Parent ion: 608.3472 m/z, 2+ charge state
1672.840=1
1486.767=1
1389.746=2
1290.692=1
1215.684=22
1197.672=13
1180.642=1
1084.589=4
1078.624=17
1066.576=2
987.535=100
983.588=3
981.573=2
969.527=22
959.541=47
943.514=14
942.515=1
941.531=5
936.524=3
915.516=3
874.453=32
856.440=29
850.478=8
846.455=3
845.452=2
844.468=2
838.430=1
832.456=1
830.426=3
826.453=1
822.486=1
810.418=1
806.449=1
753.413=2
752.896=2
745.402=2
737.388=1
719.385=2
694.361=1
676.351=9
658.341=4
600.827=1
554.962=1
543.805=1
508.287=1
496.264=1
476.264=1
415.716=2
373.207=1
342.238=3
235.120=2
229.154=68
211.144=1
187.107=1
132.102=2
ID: HPRSPTPTLPL [0.99]
Molecular formula: C55H90N16O15
Calculated mass: 1214.6772 Da
Precursor error: +2.2 ppm
Cleavages seen: 6 of 10
Protein match: Proline-rich protein 11 (PRR11, Q96HE9)
Position in protein: 341-351
Peak annotations: 132.102 -> y1; 211.144 -> y2-H2O; 229.154 -> y2; 235.120 -> b2; 342.238 -> y3; 373.207 -> b3-H2O; 658.341 -> b6-H2O; 676.351 -> b6; 846.455 -> a8; 856.440 -> b8-H2O; 874.453 -> b8; 959.541 -> a9; 969.527 -> b9-H2O; 981.573 -> y9; 987.535 -> b9; 1066.576 -> b10-H2O; 1078.624 -> y10; 1084.589 -> b10; 1215.684 -> precursor

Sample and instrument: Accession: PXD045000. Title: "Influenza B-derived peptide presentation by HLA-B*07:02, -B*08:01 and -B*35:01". Biological source: Homo sapiens. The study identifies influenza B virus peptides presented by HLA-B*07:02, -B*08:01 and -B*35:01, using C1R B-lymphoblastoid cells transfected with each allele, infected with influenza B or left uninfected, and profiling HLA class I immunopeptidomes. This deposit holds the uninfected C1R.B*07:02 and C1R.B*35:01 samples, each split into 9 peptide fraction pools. Recorded for this sample: strain: C1R.B*07:02; material: B-lymphoblastoid cells; genotype: transfected with HLA-B*07:02; treatment: uninfected; extract: HLA class I peptides immunopurified with W6/32 antibody; fraction: pool 9. No protease was added before measurement. The mass spectrometer used for acquisition was Q Exactive.